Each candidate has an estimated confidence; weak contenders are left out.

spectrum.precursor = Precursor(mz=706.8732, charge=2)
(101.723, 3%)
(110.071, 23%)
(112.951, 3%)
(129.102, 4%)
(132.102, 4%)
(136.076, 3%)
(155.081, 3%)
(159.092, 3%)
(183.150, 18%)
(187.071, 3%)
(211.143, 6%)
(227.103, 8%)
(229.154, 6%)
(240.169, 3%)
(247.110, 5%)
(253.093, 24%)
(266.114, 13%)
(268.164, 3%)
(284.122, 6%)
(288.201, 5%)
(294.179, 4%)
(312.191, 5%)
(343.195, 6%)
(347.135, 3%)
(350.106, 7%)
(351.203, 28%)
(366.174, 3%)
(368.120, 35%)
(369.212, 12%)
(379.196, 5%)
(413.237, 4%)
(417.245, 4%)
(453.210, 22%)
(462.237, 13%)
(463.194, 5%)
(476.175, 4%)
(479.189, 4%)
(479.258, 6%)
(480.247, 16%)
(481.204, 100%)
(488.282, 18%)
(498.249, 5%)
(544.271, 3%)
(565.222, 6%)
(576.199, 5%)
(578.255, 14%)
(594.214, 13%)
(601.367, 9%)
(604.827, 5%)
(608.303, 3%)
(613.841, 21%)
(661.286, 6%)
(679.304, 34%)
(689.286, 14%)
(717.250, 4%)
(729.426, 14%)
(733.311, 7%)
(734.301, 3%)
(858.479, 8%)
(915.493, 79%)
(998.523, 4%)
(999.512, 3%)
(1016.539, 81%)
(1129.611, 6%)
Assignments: 132.102 [y1]; 288.201 [y2]; 417.245 [y3]; 488.282 [y4]; 601.367 [y5]; 729.426 [y6]; 858.479 [y7]; 915.493 [y8]; 1016.539 [y9]; 1129.611 [y10]; 613.841 [y11^2+]; 187.071 [b2]; 284.122 [b3]; 498.249 [b5]; 998.523 [y9-18]; 999.512 [y9-17]; 604.827 [y11-18^2+]; 266.114 [b3-18]; 379.196 [b4-18]; 480.247 [b5-18]; 268.164 [internal GPI]; 294.179 [internal PIT-18]; 312.191 [internal PIT]; 369.212 [internal GPIT]
Leading candidate: EGPITGEQIAERL (99%)
Calculated monoisotopic mass: 1411.7307 Da | Cleavages seen: 11 of 12 | Cleavage: one end was not made by the enzyme

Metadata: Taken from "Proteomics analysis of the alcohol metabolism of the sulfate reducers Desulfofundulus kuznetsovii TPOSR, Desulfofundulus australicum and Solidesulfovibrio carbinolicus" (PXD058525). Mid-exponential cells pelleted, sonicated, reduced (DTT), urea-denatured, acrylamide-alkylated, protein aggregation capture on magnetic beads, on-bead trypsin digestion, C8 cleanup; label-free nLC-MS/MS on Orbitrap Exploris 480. Digestion was done with trypsin. Acquired on Orbitrap Exploris 480 with HCD.